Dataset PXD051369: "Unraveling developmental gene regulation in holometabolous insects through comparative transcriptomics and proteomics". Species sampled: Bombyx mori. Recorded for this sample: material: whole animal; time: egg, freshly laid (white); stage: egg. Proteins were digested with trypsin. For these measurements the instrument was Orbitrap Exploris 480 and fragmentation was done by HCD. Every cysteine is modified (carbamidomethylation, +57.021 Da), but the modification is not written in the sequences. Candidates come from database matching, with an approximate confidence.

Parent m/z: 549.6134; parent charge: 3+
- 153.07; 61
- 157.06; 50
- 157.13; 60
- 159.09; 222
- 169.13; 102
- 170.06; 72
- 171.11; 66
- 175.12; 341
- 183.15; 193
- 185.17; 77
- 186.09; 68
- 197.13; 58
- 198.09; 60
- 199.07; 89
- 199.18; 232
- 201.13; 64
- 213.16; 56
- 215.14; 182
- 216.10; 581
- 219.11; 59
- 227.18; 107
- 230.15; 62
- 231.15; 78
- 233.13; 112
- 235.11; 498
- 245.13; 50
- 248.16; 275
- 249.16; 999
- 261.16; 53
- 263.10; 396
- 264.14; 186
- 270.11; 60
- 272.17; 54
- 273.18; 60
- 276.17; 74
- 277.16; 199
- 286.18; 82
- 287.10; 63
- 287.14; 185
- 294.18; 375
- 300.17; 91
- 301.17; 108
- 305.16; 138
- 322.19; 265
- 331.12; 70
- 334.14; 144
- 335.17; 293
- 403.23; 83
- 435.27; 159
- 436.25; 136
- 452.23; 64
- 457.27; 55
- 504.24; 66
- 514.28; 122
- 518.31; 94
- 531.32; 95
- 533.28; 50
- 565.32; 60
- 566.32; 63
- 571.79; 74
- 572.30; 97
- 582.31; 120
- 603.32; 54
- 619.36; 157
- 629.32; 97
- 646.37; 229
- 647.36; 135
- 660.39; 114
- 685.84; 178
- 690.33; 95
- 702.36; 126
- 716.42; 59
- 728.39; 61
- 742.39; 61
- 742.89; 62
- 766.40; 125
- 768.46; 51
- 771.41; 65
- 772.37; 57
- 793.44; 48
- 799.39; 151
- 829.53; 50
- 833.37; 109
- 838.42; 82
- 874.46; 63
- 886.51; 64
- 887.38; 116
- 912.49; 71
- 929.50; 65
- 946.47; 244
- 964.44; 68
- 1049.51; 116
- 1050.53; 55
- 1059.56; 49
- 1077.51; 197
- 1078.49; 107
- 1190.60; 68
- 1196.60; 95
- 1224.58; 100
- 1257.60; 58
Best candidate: YLIDDDRAIFMFK - 0.99
Theoretical neutral mass: 1645.8174 Da; Share of listed intensity explained: 19%; Bond coverage: 7 of 12; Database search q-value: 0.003; Source protein: LDLR chaperone boca (101745690, A0A8R2AQU8); Position in protein: 128-140; Organism: Bombyx mori; Precursor neutral mass: 1645.818 Da; Residues whose order the peaks leave open: D6-I9, F10-M11, F12-K13
Peak identities:
249.16	a2
294.18	y2
277.16	b2
685.84	y11 2+
514.28	y8 2+
572.30	y4
629.32	y10 2+
571.79	y9 2+
276.17	y2-H2O
742.89	y12 2+ isotope
742.39	y12 2+
1257.60	y10